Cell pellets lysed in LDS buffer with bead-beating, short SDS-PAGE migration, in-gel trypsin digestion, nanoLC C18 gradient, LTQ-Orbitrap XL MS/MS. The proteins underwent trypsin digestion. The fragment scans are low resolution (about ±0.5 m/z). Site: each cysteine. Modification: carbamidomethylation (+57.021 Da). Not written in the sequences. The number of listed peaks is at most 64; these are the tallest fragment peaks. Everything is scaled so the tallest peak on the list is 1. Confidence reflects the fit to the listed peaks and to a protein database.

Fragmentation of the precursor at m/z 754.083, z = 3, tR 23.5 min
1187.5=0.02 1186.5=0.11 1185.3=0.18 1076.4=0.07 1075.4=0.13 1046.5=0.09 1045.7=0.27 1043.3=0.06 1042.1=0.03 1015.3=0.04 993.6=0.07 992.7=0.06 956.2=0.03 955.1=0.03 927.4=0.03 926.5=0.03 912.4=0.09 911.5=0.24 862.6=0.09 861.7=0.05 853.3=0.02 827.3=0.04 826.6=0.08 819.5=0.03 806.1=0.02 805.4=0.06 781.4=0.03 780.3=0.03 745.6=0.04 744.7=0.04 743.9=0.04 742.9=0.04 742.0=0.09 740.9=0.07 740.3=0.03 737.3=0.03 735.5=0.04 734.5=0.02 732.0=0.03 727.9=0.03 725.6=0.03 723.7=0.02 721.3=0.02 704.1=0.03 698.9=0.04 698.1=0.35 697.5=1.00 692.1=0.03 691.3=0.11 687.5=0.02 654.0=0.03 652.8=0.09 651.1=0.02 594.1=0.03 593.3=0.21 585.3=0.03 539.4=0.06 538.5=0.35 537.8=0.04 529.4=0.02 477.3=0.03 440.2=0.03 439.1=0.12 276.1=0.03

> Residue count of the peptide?
21 residues in total.

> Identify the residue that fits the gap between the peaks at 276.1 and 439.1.
The two peaks differ by 163.0; this matches tyrosine (Y), residue mass 163.1.

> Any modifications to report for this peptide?
No, none.

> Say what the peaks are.
y2 276.1; y3 439.1; y6 780.3; y9 1075.4; y15²⁺ 862.6; y19²⁺ 1045.7; y19³⁺ 697.5; b12 1185.3; b12²⁺ 593.3; b14²⁺ 691.3; b15²⁺ 740.9; b16²⁺ 805.4; b18²⁺ 911.5; y9²⁺ or y4 538.5; y9+i 1076.4; b12+i 1186.5

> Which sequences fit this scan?
GIPVGIHPEEGVPVVEIVYTR - 0.99

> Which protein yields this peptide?
DNA topoisomerase 4 subunit B (parE, A0A2N4TXH0, Ralstonia pickettii), residues 75 to 95.

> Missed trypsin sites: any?
It has none.